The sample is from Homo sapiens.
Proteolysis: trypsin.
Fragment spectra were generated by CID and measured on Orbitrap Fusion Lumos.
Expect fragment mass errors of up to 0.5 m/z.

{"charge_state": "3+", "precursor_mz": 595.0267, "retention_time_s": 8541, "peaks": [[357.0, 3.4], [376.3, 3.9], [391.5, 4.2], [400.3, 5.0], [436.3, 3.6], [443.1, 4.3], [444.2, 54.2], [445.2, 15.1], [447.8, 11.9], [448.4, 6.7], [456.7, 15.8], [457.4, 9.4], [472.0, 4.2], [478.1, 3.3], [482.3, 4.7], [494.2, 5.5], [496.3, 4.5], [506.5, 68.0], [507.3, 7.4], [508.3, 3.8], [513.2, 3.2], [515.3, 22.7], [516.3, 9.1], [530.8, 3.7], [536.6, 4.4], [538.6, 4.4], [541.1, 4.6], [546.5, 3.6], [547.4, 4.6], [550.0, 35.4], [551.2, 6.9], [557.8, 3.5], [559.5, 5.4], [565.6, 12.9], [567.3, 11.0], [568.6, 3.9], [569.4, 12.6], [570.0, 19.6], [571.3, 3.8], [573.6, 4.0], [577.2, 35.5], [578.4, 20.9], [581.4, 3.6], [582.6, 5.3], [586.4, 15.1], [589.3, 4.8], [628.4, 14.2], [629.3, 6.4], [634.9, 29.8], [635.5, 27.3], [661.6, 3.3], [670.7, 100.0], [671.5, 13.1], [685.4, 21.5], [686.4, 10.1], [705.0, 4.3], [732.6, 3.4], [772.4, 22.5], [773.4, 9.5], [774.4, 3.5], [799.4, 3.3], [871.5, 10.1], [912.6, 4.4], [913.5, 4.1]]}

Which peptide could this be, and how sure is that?
(tmt)-NLIQTLVSGIAPATR (prob. 99%)

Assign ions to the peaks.
- 444.2: y(4)
- 515.3: y(5) +A
- 628.4: y(6) +I
- 685.4: y(7) +G
- 772.4: y(8) +S
- 871.5: y(9) +V
- 436.3: y(9)++
- 457.4: b(2) +(tmt)-NL
- 799.4: b(5) +IQT
- 912.6: b(6) +L
- 506.5: b(7)++ +V
- 550.0: b(8)++ +S
- 634.9: b(10)++ +GI
- 670.7: b(11)++ +A
- 569.4: b(9)-H2O++
- 445.2: y(4) isotope
- 516.3: y(5) isotope
- 629.3: y(6) isotope
- 686.4: y(7) isotope
- 773.4: y(8) isotope

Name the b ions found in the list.
b2, b5, b6, b7, b8, b10 and b11.

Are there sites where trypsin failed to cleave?
The peptide contains none.